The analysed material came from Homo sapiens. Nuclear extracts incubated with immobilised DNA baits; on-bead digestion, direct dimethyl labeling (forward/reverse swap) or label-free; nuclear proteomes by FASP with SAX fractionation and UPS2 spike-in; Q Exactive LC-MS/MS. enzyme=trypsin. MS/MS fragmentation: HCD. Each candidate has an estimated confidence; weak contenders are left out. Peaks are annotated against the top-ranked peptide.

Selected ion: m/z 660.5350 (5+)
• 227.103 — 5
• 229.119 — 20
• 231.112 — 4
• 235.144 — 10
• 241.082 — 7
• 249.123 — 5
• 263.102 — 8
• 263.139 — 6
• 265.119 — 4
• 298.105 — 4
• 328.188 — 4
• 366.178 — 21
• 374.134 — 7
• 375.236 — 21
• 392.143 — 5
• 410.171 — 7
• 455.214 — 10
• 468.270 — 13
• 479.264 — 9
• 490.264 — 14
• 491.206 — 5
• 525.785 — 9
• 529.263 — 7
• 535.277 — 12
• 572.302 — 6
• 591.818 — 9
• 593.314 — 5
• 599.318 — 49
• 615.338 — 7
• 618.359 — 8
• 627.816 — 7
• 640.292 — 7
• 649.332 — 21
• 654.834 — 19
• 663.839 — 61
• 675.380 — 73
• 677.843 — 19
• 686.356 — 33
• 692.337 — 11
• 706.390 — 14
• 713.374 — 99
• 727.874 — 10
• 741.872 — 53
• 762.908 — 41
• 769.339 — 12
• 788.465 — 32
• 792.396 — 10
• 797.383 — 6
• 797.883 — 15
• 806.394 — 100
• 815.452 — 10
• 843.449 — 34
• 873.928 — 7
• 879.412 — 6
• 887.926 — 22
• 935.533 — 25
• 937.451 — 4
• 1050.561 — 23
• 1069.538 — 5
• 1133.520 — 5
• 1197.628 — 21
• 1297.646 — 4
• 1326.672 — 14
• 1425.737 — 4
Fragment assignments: 375.236 y3, 490.264 y4, 618.359 y5, 675.380 y6, 788.465 y7, 935.533 y8, 468.270 y8++, 1050.561 y9, 525.785 y9++, 1197.628 y10, 599.318 y10++, 1326.672 y11, 663.839 y11++, 1425.737 y12, 713.374 y12++, 762.908 y13++, 229.119 b2, 366.178 b3, 479.264 b4, 706.390 b6, 843.449 b7, 1069.538 b9, 535.277 b9++, 591.818 b10++, 1297.646 b11, 649.332 b11++, 677.843 b12++, 741.872 b13++, 806.394 b14++, 887.926 b15++, 937.451 b16++, 654.834 y11-H2O++, 797.383 b14-H2O++, 797.883 b14-NH3++, 879.412 b15-NH3++, 815.452 a7, 227.103 int(PE), 235.144 int(YV-CO), 263.102 int(FD), 263.139 int(YV), 328.188 int(VVE), 410.171 int(FDF), 455.214 int(PELD), 640.292 int(PELDGQ)
Proposed sequence: VEHINLHPELDGQEYVVEFDFLGKDSIR (very strong)
Modified residues: none
Calculated mass: 3297.6306 Da
Precursor mass error: +2.4 ppm
Intensity explained: 86%
Bond coverage: 22 of 27
Protein's organism: Homo sapiens
Residues whose order the peaks leave open: V1-E2, N5-L6, P8-E9, S26-R28